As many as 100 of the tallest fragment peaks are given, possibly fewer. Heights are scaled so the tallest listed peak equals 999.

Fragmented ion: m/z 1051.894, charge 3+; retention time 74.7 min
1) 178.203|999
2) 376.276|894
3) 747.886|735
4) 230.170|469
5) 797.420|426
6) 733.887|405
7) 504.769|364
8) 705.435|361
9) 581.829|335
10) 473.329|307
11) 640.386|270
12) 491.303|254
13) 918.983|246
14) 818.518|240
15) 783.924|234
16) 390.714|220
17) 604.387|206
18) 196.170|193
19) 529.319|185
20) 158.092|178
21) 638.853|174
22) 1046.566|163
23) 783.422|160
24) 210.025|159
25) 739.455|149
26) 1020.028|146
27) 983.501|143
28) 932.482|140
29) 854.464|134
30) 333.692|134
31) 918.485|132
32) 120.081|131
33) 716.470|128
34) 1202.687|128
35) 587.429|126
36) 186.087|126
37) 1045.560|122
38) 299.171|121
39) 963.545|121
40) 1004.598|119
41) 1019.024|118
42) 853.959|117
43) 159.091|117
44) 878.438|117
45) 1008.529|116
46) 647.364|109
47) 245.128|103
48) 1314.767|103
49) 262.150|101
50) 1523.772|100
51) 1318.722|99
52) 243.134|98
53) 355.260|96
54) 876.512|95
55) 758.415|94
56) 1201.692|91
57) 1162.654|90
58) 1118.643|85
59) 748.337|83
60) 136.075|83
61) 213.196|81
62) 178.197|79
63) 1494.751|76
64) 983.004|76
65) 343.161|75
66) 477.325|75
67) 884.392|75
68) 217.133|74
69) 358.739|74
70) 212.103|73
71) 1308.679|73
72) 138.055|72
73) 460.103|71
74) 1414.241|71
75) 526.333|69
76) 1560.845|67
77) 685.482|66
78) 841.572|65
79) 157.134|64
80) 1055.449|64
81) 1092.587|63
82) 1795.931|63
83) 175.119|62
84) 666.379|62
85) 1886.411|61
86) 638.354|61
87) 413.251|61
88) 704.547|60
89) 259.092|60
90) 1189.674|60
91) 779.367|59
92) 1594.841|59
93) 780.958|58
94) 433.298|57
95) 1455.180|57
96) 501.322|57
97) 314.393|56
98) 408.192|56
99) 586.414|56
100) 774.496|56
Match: [+229.1629]-K[+229.1629]EPSFDNW[+31.9898]VIEEANWLTLDK[+229.1629]
How sure: probable, 90%
Alternatives: none in contention
PTMs: a TMT 6/10/11-plex tag on the N-terminus, a TMT 6/10/11-plex tag on K1, dioxidation on W8 and a TMT 6/10/11-plex tag on K20
Formula: C136[13C]12H224N29[15N]3O43
Theoretical neutral mass: 3152.6639 Da
Explained intensity: 41%
Bonds covered: 16 of 19
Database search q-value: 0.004
Taxon: Mus musculus
Order not fixed by the main ion series: P3-D6
Assignments: 376.28 = y1, 747.89 = b8^2, 230.17 = whole tag, 797.42 = b9^2, 705.44 = y4, 581.83 = b6^2, 491.30 = y2, 918.98 = b11^2 isotope, 818.52 = y5, 604.39 = y3, 638.85 = b7^2, 983.50 = b12^2 isotope, 854.46 = b10^2 isotope, 918.49 = b11^2, 120.08 = immonium F, 716.47 = b2, 587.43 = b1, 1004.60 = y6, 853.96 = b10^2, 159.09 = immonium W, 1318.72 = y9, 1162.65 = b6, 1118.64 = y7, 1494.75 = b8, 983.00 = b12^2, 358.74 = b2^2, 1560.85 = y11, 1189.67 = y8

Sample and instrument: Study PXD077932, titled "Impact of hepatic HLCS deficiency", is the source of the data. Organism of origin: Mus musculus. The sample: run type: fraction series; material: liver; genotype: Hlcs floxed; time: 24 h fasted; tmt mix: eGFP-injected control and iCre-injected Hlcs liver knockout; fraction: 8. The digest was prepared with trypsin. Run on Orbitrap Fusion Lumos, fragmented with HCD.